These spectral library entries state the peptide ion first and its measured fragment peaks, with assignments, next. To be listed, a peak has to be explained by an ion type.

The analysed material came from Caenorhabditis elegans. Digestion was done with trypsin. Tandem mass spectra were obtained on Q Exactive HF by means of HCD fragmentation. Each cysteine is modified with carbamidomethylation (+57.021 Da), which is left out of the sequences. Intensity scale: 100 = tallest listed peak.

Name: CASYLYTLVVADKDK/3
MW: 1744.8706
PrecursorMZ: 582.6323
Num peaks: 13
129.102 100 y1-H2O
130.086 11 y1-NH3
133.044 9 a1
136.076 54 Imm-Y
147.113 7 y1
204.080 25 a2
232.076 8 b2
390.233 7 y3
576.295 28 y5
595.252 9 b5
675.367 36 y6
774.441 28 y7
988.559 9 y9
Conf.: 0.99